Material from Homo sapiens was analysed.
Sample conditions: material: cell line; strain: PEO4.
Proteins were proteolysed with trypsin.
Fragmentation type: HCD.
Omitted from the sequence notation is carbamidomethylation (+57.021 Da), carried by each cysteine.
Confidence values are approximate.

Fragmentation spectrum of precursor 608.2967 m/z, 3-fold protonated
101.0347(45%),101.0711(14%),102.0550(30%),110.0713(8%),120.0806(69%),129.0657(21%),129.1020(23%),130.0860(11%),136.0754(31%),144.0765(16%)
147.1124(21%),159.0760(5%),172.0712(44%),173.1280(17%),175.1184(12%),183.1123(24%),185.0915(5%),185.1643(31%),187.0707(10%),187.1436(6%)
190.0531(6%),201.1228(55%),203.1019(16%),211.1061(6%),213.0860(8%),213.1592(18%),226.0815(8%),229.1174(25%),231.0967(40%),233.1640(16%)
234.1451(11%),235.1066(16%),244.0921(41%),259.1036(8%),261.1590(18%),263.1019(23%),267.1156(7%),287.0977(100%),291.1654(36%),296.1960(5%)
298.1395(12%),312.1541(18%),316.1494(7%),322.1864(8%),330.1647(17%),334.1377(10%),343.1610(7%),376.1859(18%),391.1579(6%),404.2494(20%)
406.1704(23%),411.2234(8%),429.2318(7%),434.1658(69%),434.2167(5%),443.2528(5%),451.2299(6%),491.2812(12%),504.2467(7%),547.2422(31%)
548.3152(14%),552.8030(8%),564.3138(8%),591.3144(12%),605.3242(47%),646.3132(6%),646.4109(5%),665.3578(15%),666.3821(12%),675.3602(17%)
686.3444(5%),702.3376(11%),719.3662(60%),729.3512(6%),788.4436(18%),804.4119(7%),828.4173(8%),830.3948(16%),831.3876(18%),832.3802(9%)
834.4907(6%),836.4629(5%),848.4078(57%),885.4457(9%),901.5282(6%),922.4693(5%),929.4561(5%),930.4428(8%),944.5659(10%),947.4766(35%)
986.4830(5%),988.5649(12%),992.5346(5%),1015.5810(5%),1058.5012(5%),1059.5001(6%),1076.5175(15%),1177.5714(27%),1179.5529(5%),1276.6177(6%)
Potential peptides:
1. (+43.01)-GADFLVTEVENGGSLGSK [firm]
Mods: carbamylation on the N-terminus; Formula: C77H123N21O30; Theoretical neutral mass: 1821.8745 Da; Mass error: -3.4 ppm; Bonds covered: 15 of 17; Species: Homo sapiens; Measured neutral mass: 1821.868 Da; Order not shown by the fragments: L5-V6
Peak labels:
- 147.11: y1
- 234.15: y2
- 291.17: y3
- 404.25: y4
- 491.28: y5
- 605.32: y7
- 719.37: y8
- 848.41: y9
- 947.48: y10
- 1076.52: y11
- 1177.57: y12
- 101.03: b1
- 172.07: b2
- 287.10: b3
- 434.17: b4
- 646.31: b6
- 129.10: y1-H2O
- 130.09: y1-NH3
- 702.34: y8-NH3
- 830.39: y9-H2O
- 831.39: y9-NH3
- 930.44: y10-NH3
- 1058.50: y11-H2O
- 1059.50: y11-NH3
- 729.35: b7-H2O
- 144.08: a2
- 259.10: a3
- 406.17: a4
- 159.08: internal AD-CO
- 173.13: internal VT-CO
- 183.11: internal VT-H2O
- 185.16: internal LV-CO
- 187.07: internal AD
- 201.12: internal VT
- 203.10: internal TE-CO
- 211.11: internal EV-H2O
- 213.09: internal TE-H2O
- 213.16: internal LV
- 226.08: internal EN-H2O
- 229.12: internal EV
- 231.10: internal TE
- 233.16: internal FL-CO
- 235.11: internal DF-CO
- 244.09: internal EN
- 261.16: internal FL
- 263.10: internal DF
- 312.15: internal VTE-H2O
- 330.16: internal VTE
- 334.14: internal ADF
- 343.16: internal VEN
- 376.19: internal DFL
- 429.23: internal VTEV
- 102.06: imm(E)
- 120.08: imm(F)